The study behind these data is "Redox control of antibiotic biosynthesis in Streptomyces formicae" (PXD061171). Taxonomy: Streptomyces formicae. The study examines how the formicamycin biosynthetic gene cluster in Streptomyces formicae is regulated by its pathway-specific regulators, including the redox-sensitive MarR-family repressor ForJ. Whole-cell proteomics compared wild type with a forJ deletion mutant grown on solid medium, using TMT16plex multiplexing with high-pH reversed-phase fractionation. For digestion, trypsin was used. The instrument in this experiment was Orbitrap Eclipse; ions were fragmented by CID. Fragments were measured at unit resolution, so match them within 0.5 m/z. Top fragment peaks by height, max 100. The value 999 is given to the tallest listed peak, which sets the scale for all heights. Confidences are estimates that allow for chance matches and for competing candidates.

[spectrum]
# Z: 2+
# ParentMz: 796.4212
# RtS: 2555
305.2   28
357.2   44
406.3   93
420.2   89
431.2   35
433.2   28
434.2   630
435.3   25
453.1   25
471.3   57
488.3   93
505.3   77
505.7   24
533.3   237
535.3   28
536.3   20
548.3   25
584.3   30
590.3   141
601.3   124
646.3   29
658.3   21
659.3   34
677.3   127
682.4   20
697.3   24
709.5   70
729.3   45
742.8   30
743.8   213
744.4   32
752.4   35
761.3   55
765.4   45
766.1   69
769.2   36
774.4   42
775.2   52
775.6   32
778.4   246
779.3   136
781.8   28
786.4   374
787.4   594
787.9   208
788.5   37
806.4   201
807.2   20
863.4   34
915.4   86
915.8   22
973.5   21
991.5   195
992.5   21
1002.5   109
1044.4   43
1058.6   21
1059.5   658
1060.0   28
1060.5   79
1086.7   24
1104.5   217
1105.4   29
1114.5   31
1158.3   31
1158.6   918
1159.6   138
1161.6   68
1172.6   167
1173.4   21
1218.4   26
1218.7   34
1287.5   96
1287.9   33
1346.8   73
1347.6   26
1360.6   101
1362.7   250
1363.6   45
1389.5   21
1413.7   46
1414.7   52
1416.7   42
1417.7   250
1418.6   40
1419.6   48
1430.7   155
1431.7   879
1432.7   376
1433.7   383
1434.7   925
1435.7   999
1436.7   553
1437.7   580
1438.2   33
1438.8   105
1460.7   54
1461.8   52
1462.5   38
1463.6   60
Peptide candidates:
* [+304.2071]-EVGSEGQLGGQAR, 99%
PTMs: a TMTpro tag on the N-terminus
Theoretical neutral mass: 1590.8286 Da
Error: -0.5 ppm
Matched intensity: 44%
Species: Streptomyces formicae
Observed mass: 1590.828 Da
Fragment assignments:
ion	m/z
y4	431.2
y5	488.3
y6	601.3
y7	729.3
y8	786.4
y9	915.4
y10	1002.5
y11	1059.5
y12	1158.6
b1	434.2
b2	533.3
b3	590.3
b4	677.3
b5	806.4
b6	863.4
b7	991.5
b8	1104.5
b9	1161.6
b10	1218.7
b11	1346.8
b12	1417.7
y3-NH3	357.2
y5-NH3	471.3
y6-NH3	584.3
b4-H2O	659.3
b7-H2O	973.5
a1	406.3
a2	505.3
a5	778.4
p-H2O(2+)	787.4
b1+i	435.3
b5+i	807.2
b7+i	992.5
b8+i	1105.4
y12+i	1159.6
b11+i	1347.6
b12+i	1418.6